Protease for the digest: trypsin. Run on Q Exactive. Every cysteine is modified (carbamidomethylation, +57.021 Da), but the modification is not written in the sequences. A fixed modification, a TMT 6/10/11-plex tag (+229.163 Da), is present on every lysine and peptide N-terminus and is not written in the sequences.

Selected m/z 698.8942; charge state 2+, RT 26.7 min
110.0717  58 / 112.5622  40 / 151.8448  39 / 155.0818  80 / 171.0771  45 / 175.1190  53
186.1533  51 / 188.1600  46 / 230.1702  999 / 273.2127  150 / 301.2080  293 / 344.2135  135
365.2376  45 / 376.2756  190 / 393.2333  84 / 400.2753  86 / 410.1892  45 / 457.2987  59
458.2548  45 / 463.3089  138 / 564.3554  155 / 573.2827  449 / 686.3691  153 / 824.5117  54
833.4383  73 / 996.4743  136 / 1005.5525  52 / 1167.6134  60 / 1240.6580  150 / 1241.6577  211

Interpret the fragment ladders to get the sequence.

For the precursor at m/z 698.8942 in charge state 2+, the neutral mass is 1395.774 Da.

y-ion series, C-terminus onward, starting at 19.018 (water plus a proton):
y1 376.2756: +357.2578 = K(+229.16)
y2 463.3089: +87.0333 = S
y3 564.3554: +101.0465 = T
y5 824.5117: +260.1563 = perhaps F + L/I (order unknown)
MH+ exceeds the last y ion by 572.27, corresponding to a gap of unknown composition

From the N-terminus, the b series, with one proton (1.007) as its origin:
b1 344.2135: +343.2062 = N with the terminal +229.16
b2 458.2548: +114.0413 = N
b3 573.2827: +115.0279 = D
b4 686.3691: +113.0864 = L/I
b5 833.4383: +147.0692 = F
Step from the final b ion to the whole peptide (MH+ - H2O): 545.33 = a gap of unknown composition

matched_peptide = NNDLFTSK; calculated_mass = 1395.776 Da. The masses do not tell L from I, so that choice is not read from the ladders.

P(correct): 99%
Fragment assignments: 230.1702 -> whole tag; 344.2135 -> b1; 376.2756 -> y1; 458.2548 -> b2; 463.3089 -> y2; 564.3554 -> y3; 573.2827 -> b3; 686.3691 -> b4; 824.5117 -> y5; 833.4383 -> b5